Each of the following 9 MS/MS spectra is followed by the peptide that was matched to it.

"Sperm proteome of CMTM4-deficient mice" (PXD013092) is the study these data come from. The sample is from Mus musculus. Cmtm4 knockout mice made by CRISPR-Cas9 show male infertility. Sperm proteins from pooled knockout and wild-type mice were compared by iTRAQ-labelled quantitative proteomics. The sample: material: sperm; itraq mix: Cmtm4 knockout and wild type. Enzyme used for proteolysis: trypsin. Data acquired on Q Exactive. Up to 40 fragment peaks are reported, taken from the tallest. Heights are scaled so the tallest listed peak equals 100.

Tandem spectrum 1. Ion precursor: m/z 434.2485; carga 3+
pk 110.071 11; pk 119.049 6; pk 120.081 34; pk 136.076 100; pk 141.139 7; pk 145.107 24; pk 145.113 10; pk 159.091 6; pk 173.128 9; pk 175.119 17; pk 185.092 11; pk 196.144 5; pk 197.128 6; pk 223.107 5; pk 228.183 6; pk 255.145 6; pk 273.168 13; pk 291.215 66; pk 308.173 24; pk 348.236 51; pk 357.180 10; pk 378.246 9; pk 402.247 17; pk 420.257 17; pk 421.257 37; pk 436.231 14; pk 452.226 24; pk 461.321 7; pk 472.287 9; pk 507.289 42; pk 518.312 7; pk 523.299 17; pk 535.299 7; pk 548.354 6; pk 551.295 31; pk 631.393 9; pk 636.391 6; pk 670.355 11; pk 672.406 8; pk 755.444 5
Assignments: y1 = 291.215; y2 = 420.257; y3 = 507.289; y4 = 670.355; b1 = 308.173; b2 = 421.257; b3 = 518.312; b4 = 631.393; y2-H2O = 402.247; Y immonium = 136.076
Best hit: (+144.10)-YLPIYSEK(+144.10)
Chance of being right: 0.99
Lower-ranked matches: n/a

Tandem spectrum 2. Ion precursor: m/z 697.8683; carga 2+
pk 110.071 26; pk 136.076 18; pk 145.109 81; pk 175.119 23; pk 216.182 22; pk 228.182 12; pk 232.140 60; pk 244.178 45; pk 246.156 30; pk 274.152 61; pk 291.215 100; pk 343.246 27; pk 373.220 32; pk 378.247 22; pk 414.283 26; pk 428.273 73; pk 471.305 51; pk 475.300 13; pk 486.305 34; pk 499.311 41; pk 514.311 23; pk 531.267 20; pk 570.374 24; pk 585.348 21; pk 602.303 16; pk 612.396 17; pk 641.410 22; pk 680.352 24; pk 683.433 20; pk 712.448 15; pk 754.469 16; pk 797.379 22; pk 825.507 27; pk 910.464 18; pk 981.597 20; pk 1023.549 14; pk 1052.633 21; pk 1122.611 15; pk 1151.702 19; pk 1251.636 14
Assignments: y1 = 291.215; y2 = 378.247; y5 = 680.352; b1 = 274.152; b3 = 531.267; b4 = 602.303; a1 = 246.156; tag ion = 145.109
Best hit: (+144.10)-EWAALGNMSK(+144.10)
Chance of being right: 0.99
Lower-ranked matches: n/a

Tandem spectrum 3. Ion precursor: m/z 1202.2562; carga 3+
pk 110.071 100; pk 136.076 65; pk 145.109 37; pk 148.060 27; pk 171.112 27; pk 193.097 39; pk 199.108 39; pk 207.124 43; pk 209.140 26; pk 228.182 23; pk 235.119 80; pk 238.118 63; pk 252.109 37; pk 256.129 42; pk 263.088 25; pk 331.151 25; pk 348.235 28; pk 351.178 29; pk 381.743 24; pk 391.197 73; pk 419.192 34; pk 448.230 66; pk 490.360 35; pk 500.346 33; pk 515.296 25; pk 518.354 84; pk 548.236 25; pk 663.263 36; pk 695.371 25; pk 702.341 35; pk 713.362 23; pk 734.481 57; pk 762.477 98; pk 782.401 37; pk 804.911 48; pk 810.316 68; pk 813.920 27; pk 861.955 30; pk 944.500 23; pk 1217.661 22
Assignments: y1 = 148.060; y2 = 263.088; y7 = 810.316; b2 = 518.354; b4 = 762.477; b4^2+ = 381.743; b8 = 1217.661; b12^2+ = 813.920; b2-H2O = 500.346; b12-H2O^2+ = 804.911; b13-NH3^2+ = 861.955; a2 = 490.360; a4 = 734.481; internal-PT-CO = 171.112; internal-PT = 199.108; internal-PH-CO = 207.124; internal-PH = 235.119; internal-PTG-H2O = 238.118; internal-NH = 252.109; internal-PTG = 256.129; internal-HVN = 351.178; internal-PTGY = 419.192; internal-NPHV = 448.230; internal-PTGYE = 548.236; internal-PTGYED = 663.263; H immonium = 110.071; Y immonium = 136.076; tag ion = 145.109
Best hit: (+144.10)-TK(+144.10)PFPWGDGNHTLFHNPHVNPLPTGYEDE
Chance of being right: 0.90
Lower-ranked matches: n/a

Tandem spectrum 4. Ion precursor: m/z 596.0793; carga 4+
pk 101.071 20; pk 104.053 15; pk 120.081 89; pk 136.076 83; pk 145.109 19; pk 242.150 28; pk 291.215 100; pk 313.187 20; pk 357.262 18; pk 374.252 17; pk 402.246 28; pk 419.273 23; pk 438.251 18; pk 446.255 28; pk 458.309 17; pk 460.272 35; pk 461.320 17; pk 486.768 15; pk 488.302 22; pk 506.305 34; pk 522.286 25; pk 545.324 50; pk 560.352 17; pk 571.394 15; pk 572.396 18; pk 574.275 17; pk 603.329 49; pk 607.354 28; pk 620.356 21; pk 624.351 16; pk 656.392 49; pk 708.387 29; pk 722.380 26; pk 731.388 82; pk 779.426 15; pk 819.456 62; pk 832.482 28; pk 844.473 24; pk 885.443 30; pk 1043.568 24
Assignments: y1 = 291.215; y2 = 419.273; y3 = 506.305; y4 = 607.354; y5 = 722.380; y6 = 885.443; b2 = 357.262; b3 = 488.302; b4 = 603.329; b5 = 731.388; b6 = 844.473; b8 = 1043.568; y2-NH3 = 402.246; internal-QL = 242.150; internal-LQA = 313.187; Q immonium = 101.071; M immonium = 104.053; Y immonium = 136.076; tag ion = 145.109
Best hit: (+144.10)-VLMDQLQALQVLYDTSQK(+144.10)
Chance of being right: 0.99
Lower-ranked matches: n/a

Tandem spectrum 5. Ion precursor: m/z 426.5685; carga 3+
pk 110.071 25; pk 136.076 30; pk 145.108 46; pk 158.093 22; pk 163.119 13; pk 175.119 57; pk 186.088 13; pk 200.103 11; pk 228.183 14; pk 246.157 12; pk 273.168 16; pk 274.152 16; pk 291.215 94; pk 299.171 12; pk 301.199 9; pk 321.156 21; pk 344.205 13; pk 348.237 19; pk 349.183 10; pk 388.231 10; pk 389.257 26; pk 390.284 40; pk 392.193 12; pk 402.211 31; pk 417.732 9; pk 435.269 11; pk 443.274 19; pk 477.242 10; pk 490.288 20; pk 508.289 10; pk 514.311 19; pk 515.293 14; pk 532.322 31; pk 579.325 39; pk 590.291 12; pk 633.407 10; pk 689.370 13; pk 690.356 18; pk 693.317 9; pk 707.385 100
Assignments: y1 = 291.215; y2 = 390.284; y4^2+ = 389.257; y6^2+ = 490.288; tag ion = 145.108
Best hit: (+42.01)-AGQSDK(+144.10)DVK(+144.10)
Chance of being right: 0.99
Lower-ranked matches: n/a

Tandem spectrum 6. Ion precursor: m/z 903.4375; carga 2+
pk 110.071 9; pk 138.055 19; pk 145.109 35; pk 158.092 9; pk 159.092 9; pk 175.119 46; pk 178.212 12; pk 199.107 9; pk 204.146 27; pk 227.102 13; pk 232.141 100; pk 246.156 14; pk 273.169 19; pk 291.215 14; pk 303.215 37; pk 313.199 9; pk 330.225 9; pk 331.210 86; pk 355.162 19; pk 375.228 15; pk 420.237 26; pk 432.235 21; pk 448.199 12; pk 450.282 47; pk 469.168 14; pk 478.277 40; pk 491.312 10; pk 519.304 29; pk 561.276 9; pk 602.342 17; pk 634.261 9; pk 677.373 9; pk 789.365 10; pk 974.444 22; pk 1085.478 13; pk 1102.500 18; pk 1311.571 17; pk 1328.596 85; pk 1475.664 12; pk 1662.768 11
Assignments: y1 = 175.119; y2 = 246.156; y3 = 432.235; y4 = 561.276; y6 = 789.365; y8 = 974.444; y9 = 1102.500; y11 = 1328.596; y12 = 1475.664; b1 = 232.141; b2 = 331.210; b3 = 478.277; y1-NH3 = 158.092; y9-NH3 = 1085.478; y11-NH3 = 1311.571; b2-H2O = 313.199; a1 = 204.146; a2 = 303.215; a3 = 450.282; internal-PE-CO = 199.107; internal-PE = 227.102; internal-PEQ = 355.162; W immonium = 159.092; tag ion = 145.109
Best hit: (+144.10)-SVFPEQANNNEWAR
Chance of being right: 0.99
Lower-ranked matches: n/a

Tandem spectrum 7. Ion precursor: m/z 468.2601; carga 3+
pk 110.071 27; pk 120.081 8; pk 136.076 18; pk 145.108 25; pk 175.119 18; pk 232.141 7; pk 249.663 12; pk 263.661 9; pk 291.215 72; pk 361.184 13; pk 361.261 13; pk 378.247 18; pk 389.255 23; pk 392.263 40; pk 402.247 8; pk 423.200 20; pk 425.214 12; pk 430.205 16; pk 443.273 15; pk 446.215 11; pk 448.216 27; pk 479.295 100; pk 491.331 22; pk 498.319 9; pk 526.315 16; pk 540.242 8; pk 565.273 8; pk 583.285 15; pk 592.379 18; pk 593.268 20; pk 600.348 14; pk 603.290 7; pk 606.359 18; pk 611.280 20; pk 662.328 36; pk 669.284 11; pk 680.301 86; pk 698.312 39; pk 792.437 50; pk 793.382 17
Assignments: y1 = 291.215; y2 = 392.263; y3 = 479.295; y4 = 592.379; b1 = 232.141; b2 = 361.184; b3 = 448.216; b4 = 611.280; b5 = 698.312; b3-H2O = 430.205; b4-H2O = 593.268; b5-H2O = 680.301; b6-H2O = 793.382; a4 = 583.285; Y immonium = 136.076; tag ion = 145.108
Best hit: (+144.10)-SESYSLISTK(+144.10)
Chance of being right: 0.99
Lower-ranked matches: n/a

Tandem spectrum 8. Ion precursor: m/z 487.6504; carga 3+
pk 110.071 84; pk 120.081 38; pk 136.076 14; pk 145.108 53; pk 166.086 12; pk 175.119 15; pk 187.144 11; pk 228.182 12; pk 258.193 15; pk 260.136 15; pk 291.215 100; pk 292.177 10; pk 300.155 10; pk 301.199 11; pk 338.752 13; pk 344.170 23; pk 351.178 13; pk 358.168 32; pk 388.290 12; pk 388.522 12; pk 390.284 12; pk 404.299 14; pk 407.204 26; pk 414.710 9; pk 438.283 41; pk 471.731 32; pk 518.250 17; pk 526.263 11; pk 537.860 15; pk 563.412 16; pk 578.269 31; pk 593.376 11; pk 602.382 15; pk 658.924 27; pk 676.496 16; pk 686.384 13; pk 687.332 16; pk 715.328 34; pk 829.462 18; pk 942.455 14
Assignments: y1 = 291.215; y2 = 563.412; y3 = 676.496; y3^2+ = 338.752; y4^2+ = 388.290; y7^2+ = 537.860; y8^2+ = 602.382; b1 = 258.193; b5 = 686.384; y8-H2O^2+ = 593.376; internal-EGL = 300.155; tag ion = 145.108
Best hit: (+144.10)-IEGLEVLK(+144.10)K(+144.10)
Chance of being right: 0.99
Lower-ranked matches: n/a

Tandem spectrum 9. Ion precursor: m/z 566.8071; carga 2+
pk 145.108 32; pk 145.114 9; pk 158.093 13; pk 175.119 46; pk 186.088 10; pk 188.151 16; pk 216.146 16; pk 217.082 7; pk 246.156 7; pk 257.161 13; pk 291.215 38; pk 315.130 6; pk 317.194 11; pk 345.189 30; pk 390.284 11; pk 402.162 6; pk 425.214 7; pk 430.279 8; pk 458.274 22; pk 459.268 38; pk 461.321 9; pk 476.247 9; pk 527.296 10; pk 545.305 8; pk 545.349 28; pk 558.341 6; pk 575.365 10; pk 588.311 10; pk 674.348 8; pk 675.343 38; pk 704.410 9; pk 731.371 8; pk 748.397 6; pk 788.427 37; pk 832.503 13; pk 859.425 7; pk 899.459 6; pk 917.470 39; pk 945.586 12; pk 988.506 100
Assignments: y1 = 175.119; y4 = 459.268; y5 = 588.311; y6 = 675.343; y7 = 788.427; y8 = 917.470; b1 = 216.146; b2 = 345.189; b3 = 458.274; b4 = 545.305; b5 = 674.348; b6 = 731.371; b7 = 859.425; y1-NH3 = 158.093; y2-NH3 = 257.161; y8-H2O = 899.459; b4-H2O = 527.296; a1 = 188.151; a2 = 317.194; a3 = 430.279; internal-GQ = 186.088; internal-SE = 217.082; internal-EGQ = 315.130; internal-SEGQ = 402.162; tag ion = 145.108
Best hit: (+144.10)-AELSEGQVR
Chance of being right: 0.99
Lower-ranked matches: n/a